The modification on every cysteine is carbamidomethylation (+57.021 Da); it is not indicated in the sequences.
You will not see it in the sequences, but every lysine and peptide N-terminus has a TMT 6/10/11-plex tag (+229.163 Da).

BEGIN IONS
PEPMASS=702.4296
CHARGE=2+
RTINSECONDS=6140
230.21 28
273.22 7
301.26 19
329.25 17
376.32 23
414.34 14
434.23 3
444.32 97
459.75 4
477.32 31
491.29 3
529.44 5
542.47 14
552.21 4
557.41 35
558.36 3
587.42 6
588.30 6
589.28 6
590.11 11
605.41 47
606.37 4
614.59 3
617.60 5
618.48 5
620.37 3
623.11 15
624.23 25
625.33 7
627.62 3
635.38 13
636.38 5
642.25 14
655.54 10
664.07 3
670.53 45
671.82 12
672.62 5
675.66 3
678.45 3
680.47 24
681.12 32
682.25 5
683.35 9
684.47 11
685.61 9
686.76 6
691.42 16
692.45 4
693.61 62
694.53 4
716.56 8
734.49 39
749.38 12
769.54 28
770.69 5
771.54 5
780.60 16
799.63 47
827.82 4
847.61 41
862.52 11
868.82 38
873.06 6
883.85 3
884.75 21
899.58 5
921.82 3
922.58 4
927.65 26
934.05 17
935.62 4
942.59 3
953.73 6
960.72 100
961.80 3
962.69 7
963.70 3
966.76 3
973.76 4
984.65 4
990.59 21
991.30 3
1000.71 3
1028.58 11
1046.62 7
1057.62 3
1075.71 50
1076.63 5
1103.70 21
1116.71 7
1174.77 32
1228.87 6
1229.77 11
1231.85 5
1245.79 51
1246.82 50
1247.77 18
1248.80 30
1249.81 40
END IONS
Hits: {"VDLLEQTK": "99%"}
PTMs: only the fixed ones; Chemical formula: C57[13C]8H112N12[15N]2O19; Error: +0.7 ppm; Intensity explained: 46%; Bonds covered: 7 of 7; Observed mass: 1402.845 Da; Residues whose order the peaks leave open: none
Matched peaks:
- a1, 301.26
- b1, 329.25
- y1, 376.32
- b2, 444.32
- y2, 477.32
- a3, 529.44
- b3, 557.41
- b3 iso1, 558.36
- y3-H2O, 587.42
- y3, 605.41
- y3 iso1, 606.37
- b4, 670.53
- prec-H2O(2+), 693.61
- y4-H2O, 716.56
- y4, 734.49
- a5, 771.54
- b5, 799.63
- y5, 847.61
- a6, 899.58
- b6, 927.65
- y6-H2O, 942.59
- y6, 960.72
- y6 iso1, 961.80
- a7, 1000.71
- b7, 1028.58
- y7-H2O, 1057.62
- y7, 1075.71
- y7 iso1, 1076.63

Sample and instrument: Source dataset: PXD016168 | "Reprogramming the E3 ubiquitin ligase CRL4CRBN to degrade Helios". Species of origin: Homo sapiens. Experimental condition: run type: fraction series; strain: Jurkat; material: cells; health: T-cell acute lymphoblastic leukemia cell line; time: 4 hours; tmt channels: vehicle (DMSO) x3, ALV1 1 µM, ALV2 1 µM; fraction: 12. Digestion enzyme: trypsin. Instrument: Orbitrap Fusion Lumos (fragmentation by CID). Fragment tolerance: 0.5 m/z.